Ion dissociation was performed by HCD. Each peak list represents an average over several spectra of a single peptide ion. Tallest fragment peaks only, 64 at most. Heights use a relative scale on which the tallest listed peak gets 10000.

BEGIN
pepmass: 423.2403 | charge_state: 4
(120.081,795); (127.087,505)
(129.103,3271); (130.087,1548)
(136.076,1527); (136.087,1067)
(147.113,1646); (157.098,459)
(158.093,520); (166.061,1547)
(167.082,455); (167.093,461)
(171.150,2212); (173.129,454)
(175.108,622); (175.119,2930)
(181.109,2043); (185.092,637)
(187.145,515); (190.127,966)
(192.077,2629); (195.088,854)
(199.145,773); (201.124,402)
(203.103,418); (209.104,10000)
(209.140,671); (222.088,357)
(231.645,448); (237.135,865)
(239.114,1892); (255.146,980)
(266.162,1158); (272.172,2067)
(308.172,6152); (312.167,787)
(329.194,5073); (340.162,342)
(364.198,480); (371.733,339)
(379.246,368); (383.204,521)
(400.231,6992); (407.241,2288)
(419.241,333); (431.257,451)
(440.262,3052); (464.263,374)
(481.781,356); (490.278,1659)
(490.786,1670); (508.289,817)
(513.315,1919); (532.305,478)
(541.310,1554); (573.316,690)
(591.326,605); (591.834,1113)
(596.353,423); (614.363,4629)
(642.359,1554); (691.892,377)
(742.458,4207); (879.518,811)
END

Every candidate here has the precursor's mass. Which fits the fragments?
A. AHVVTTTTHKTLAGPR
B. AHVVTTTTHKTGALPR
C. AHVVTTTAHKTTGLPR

Option A, AHVVTTTTHKTLAGPR.

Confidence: 99%
Marked peaks:
mz,ion
158.093,y1-NH3
171.150,internal-VV-CO
173.129,internal-VT-CO
175.108,internal-TT-CO
175.119,y1
181.109,a2
185.092,internal-TT-H2O
199.145,internal-VV
201.124,internal-VT
203.103,internal-TT
209.104,b2
209.140,internal-HV-CO
237.135,internal-HV
239.114,internal-TH
255.146,y2-NH3
266.162,internal-HK
272.172,y2
308.172,b3
312.167,y3-NH3
329.194,y3
340.162,internal-TTH
371.733,y7²⁺
379.246,a4
383.204,y4-NH3
400.231,y4
407.241,b4
431.257,y8-H2O²⁺
440.262,y8²⁺
481.781,y9-H2O²⁺
490.278,b5-H2O
490.786,y9²⁺
508.289,b5
513.315,y5
532.305,y10-H2O²⁺
541.310,y10²⁺
591.326,b6-H2O
591.834,y11²⁺
596.353,y6-H2O
614.363,y6
642.359,y12²⁺
691.892,y13²⁺
742.458,y7
879.518,y8